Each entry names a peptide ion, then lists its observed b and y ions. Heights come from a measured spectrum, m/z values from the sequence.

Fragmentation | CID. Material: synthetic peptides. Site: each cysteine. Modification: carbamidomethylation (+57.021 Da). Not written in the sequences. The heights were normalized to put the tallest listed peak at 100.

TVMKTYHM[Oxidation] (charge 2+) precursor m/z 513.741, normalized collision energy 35
166.0532; 9 y1
201.1234; 24 b2
303.1122; 11 y2
332.1638; 5 b3
348.1627; 2 y5^2
413.6830; 88 y6^2
431.2180; 46 b7^2
460.2588; 7 b4
463.2172; 17 y7^2
466.1755; 12 y3
561.3065; 6 b5
567.2231; 26 y4
695.3181; 24 y5
724.3698; 6 b6
826.3586; 100 y6
861.4287; 30 b7

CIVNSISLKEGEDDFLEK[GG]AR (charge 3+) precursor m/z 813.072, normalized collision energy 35
246.1561; 10 y2
274.1220; 8 b2
365.7140; 1 y5^2
373.1904; 7 b3
439.2481; 3 y6^2
487.2333; 3 b4
488.2939; 11 y3
496.7616; 2 y7^2
554.2751; 2 y8^2
572.8052; 2 b10^2
574.2654; 4 b5
601.3159; 1 b11^2
617.3365; 23 y4
618.7964; 7 y9^2
647.3071; 4 y10^2
665.8372; 2 b12^2
687.3494; 4 b6
711.8284; 4 y11^2
723.3506; 5 b13^2
730.4206; 17 y5
774.3815; 6 b7
775.8759; 15 y12^2
780.8641; 14 b14^2
832.4179; 9 y13^2
854.3984; 4 b15^2
875.9340; 35 y14^2
877.4890; 16 y6
887.4655; 4 b8
910.9404; 3 b16^2
932.4760; 12 y15^2
975.9920; 13 y16^2
992.5160; 5 y7
1015.5605; 2 b9
1033.0134; 29 y17^2
1082.5476; 100 y18^2
1096.5306; 3 b18^2
1107.5430; 5 y8
1132.0492; 2 b19^2
1144.6030; 4 b10
1201.6245; 1 b11
1293.6069; 4 y10
1330.6671; 1 b12
1422.6495; 2 y11

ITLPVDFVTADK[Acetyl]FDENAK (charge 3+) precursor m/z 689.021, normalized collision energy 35
215.1390; 5 b2
218.1499; 3 y2
288.6348; 1 y5^2
328.2231; 5 b3
332.1928; 10 y3
362.1690; 3 y6^2
425.2758; 1 b4
447.2218; 11 y7^2
461.2354; 14 y4
504.7353; 11 y8^2
524.3442; 9 b5
540.2538; 17 y9^2
576.2624; 63 y5
590.7776; 32 y10^2
639.3712; 16 b6
640.3119; 42 y11^2
671.8663; 100 b12^2
713.8461; 7 y12^2
723.3308; 48 y6
745.4005; 12 b13^2
771.3596; 7 y13^2
786.4396; 20 b7
802.9139; 8 b14^2
820.8937; 7 y14^2
867.4352; 18 b15^2
869.4202; 93 y15^2
885.5081; 18 b8
893.4363; 14 y7
924.4567; 13 b16^2
925.9622; 71 y16^2
959.9753; 44 b17^2
976.4860; 13 y17^2
986.5557; 6 b9
1008.4633; 15 y8
1057.5928; 8 b10
1079.5004; 7 y9
1172.6198; 6 b11
1180.5481; 6 y10
1279.6165; 2 y11
1342.7253; 4 b12

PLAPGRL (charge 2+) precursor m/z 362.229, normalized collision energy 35
132.1019; 3 y1
211.1441; 42 b2
257.1608; 1 y5^2
282.1812; 47 b3
288.2030; 2 y2
296.6819; 3 b6^2
345.2245; 17 y3
436.2554; 2 b5
442.2773; 68 y4
513.3143; 100 y5
592.3566; 4 b6
626.3984; 10 y6

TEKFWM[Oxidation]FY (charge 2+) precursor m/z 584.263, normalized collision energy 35
182.0812; 22 y1
231.0975; 15 b2
253.6341; 2 b4^2
329.1496; 45 y2
359.1925; 9 b3
420.1915; 21 b6^2
469.2175; 5 y6^2
476.1850; 32 y3
493.7257; 100 b7^2
506.2609; 21 b4
533.7388; 5 y7^2
662.2643; 13 y4
692.3402; 23 b5
809.3327; 18 y5
839.3756; 64 b6
937.4277; 48 y6
986.4440; 55 b7
1066.4702; 1 y7

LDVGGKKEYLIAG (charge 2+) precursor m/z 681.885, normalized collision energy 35
229.1183; 7 b2
260.1605; 2 y3
285.6659; 2 b6^2
328.1867; 5 b3
373.2445; 2 y4
385.2082; 3 b4
397.2263; 2 y7^2
414.2347; 3 b8^2
442.2296; 5 b5
489.7846; 3 y9^2
495.7664; 3 b9^2
518.2953; 7 y10^2
536.3079; 2 y5
552.3084; 15 b10^2
567.8295; 100 y11^2
570.3246; 6 b6
608.8505; 60 b11^2
625.3430; 3 y12^2
644.3690; 48 b12^2
665.3505; 5 y6
698.4196; 5 b7
793.4454; 6 y7
827.4622; 11 b8
921.5404; 3 y8
978.5618; 4 y9
990.5255; 11 b9
1035.5834; 9 y10
1103.6095; 23 b10
1134.6517; 2 y11
1216.6936; 2 b11

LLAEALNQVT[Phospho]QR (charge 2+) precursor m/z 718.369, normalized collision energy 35
227.1754; 7 b2
298.2125; 8 b3
303.1775; 22 y2
413.1844; 5 y6^2
427.2551; 19 b4
469.7264; 5 y7^2
484.1915; 74 y3
498.2922; 32 b5
505.2450; 11 y8^2
569.7662; 14 y9^2
583.2599; 53 y4
605.2848; 48 y10^2
611.3763; 54 b6
661.8268; 28 y11^2
711.3185; 3 y5
725.4192; 6 b7
825.3615; 100 y6
853.4778; 27 b8
938.4455; 41 y7
952.5462; 64 b9
1009.4827; 43 y8
1133.5602; 3 b10
1138.5253; 9 y9
1209.5624; 13 y10
1261.6188; 12 b11
1322.6464; 1 y11

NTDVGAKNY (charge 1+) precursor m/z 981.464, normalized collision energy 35
296.1241; 5 y2
331.1248; 7 b3
424.2191; 38 y3
430.1932; 10 b4
487.2147; 11 b5
495.2562; 18 y4
552.2776; 54 y5
558.2518; 54 b6
651.3461; 84 y6
686.3468; 29 b7
766.3730; 34 y7
800.3897; 100 b8
867.4207; 12 y8

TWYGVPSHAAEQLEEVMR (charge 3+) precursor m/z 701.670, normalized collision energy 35
288.1343; 9 b2
451.1976; 2 b3
534.2704; 2 y4
600.2776; 1 b11^2
607.2875; 5 b5
656.8193; 1 y11^2
663.3130; 7 y5
664.3069; 3 b12^2
720.8489; 5 b13^2
748.8618; 29 y13^2
776.3971; 3 y6
785.3702; 3 b14^2
798.3959; 3 y14^2
826.9067; 26 y15^2
849.8915; 2 b15^2
899.4258; 5 b16^2
908.4384; 100 y16^2
964.9460; 2 b17^2

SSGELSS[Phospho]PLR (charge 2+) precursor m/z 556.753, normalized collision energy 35
175.0713; 19 b2
232.0928; 1 b3
288.2030; 100 y2
361.1354; 12 b4
376.6888; 4 y6^2
385.2558; 18 y3
441.2101; 1 y7^2
474.2195; 19 b5
513.2368; 7 y9^2
639.2862; 42 y5
728.2498; 2 b7
752.3702; 31 y6
881.4128; 2 y7
938.3867; 13 b9

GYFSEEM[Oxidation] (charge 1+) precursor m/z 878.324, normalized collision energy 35
295.0958; 20 y2
368.1605; 8 b3
424.1384; 8 y3
455.1925; 5 b4
511.1704; 51 y4
584.2351; 23 b5
658.2389; 73 y5
713.2777; 100 b6
821.3022; 2 y6